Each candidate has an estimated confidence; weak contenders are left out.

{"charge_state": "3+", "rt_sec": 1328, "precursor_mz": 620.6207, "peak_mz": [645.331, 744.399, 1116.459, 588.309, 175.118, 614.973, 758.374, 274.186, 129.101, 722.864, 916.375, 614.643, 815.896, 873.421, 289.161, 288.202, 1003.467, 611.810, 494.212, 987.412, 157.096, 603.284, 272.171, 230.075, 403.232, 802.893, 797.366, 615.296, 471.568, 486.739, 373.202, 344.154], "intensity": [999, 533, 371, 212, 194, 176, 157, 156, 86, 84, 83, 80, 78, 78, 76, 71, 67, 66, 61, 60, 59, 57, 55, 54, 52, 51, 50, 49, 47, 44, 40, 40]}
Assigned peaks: int VG-CO (129.10) | int VG (157.10) | y1 (175.12) | b3 (230.08) | y2 (274.19) | y3 (403.23) | b10++ (494.21) | y5 (588.31) | y6 (645.33) | y13++ (722.86) | y7 (744.40) | y14++ (758.37) | y15++ (815.90) | y16++ (873.42) | b9 (916.38) | b10 (987.41) | b11 (1116.46)
Candidate peptides: {"GGDDATRENAEVGGQEVR": 0.99}
Elemental formula: C72H118N26O32
Theoretical neutral mass: 1858.8405 Da
Precursor error: -0.1 ppm
Explained intensity: 77%
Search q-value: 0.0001
Protein match: Leucine rich repeat protein (TGGT1_313370, S7W864)
Location: 556-573
Measured neutral mass: 1858.840 Da
Order not fixed by the main ion series: T6-N9, G14-Q15

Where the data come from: This one is from Toxoplasma gondii GT1. The proteins were cleaved with trypsin. The instrument was Q Exactive Plus.